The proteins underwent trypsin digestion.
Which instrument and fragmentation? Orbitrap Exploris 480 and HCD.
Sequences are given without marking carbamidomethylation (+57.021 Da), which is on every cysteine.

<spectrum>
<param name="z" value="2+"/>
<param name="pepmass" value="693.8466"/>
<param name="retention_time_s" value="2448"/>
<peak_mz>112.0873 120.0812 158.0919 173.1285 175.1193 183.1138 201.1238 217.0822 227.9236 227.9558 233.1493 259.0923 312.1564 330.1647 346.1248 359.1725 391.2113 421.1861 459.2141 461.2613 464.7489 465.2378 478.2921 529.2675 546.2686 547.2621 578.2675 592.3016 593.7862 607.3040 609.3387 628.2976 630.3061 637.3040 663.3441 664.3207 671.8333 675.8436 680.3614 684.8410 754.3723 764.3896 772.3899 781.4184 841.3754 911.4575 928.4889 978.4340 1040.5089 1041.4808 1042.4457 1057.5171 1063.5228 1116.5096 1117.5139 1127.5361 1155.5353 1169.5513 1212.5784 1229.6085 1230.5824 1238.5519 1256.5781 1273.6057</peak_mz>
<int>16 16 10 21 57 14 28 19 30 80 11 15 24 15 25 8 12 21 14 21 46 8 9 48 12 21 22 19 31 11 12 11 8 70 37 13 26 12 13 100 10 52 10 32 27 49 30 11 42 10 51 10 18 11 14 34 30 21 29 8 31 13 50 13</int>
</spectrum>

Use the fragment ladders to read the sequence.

Precursor record: m/z 693.8466 | charge 2+ | neutral mass 1385.679 Da.

y ladder from the C-terminus, baseline water + proton = 19.018:
y1 175.1193: +156.1015 = R
y3 478.2921: +303.1728 = a gap consistent with F + R
y4 609.3387: +131.0466 = M
y5 680.3614: +71.0227 = A
y6 781.4184: +101.0570 = T
y7 928.4889: +147.0705 = F
y8 1057.5171: +129.0282 = possibly E
y10 1273.6057: +216.0886 = a gap consistent with D + T, or E + S
Intact peptide (MH+) less the final y ion: 113.08 = L/I

b series | from N-terminus | start H+ (1.007):
b2 201.1238: +200.1165 = a gap consistent with L/I + S, or T + V
b3 330.1647: +129.0409 = E
b4 459.2141: +129.0494 = possibly E
b 1212.5784: +753.3643 = a gap, not read here
Remaining mass between the last b ion and MH+ - H2O: 156.10 = R

Between the cleavages of b 201.1238 and y 1273.6057, by the precursor mass: 87.04 = S

Putting the steps together: LSE<129.0494>FTAM<303.1728>R. This is not a full sequence. Each L may be isoleucine.

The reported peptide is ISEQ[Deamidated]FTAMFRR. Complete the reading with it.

The gap of 129.0494 is Q[Deamidated], calculated 129.043.
The gap of 303.1728 is FR, calculated 303.170.
Whole peptide: calculated 1385.676 Da, measured 1385.679.

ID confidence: 99%
Labelled peaks:
mz,ion
175.1193,y1
478.2921,y3
609.3387,y4
680.3614,y5
781.4184,y6
391.2113,y6(2+)
928.4889,y7
464.7489,y7(2+)
1057.5171,y8
529.2675,y8(2+)
593.7862,y9(2+)
1273.6057,y10
637.3040,y10(2+)
201.1238,b2
330.1647,b3
459.2141,b4
1212.5784,b10
158.0919,y1-NH3
461.2613,y3-NH3
592.3016,y4-NH3
663.3441,y5-NH3
764.3896,y6-NH3
911.4575,y7-NH3
1040.5089,y8-NH3
1169.5513,y9-NH3
1256.5781,y10-NH3
628.2976,y10-H2O(2+)
183.1138,b2-H2O
312.1564,b3-H2O
173.1285,a2
684.8410,precursor-H2O(2+)
217.0822,internal SE
259.0923,internal EQ[Deamidated]
346.1248,internal SEQ[Deamidated]
112.0873,imm R-NH3
120.0812,imm F